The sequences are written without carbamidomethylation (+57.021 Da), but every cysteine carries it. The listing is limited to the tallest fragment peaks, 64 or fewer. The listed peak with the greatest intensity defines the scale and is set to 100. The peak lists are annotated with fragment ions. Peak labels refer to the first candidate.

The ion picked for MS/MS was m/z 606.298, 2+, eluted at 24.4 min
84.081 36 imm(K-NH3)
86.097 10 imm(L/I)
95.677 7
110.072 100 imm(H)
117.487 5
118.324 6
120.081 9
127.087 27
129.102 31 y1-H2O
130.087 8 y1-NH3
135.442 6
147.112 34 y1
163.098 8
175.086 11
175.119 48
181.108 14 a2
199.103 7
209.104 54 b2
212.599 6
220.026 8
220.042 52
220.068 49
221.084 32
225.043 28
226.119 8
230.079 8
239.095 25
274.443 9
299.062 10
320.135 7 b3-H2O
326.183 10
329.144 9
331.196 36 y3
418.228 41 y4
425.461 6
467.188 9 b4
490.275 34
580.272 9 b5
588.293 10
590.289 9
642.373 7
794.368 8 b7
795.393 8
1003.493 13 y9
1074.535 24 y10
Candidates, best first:
#1 HAEEIVDSPSK (high, 99%)
Modifications: none
Calculated mass: 1210.5830 Da
Intensity explained: 48%
Bond coverage: 7 of 10
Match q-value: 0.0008
Observed mass: 1210.581 Da
Residues whose order the peaks leave open: V6-D7, P9-S10

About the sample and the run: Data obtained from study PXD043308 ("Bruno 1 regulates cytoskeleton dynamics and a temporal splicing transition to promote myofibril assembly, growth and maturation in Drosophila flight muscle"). Sample species: Drosophila melanogaster. Recorded for this sample: material: flight muscle. Proteins were subjected to digestion with trypsin. Measured on Q Exactive HF (HCD).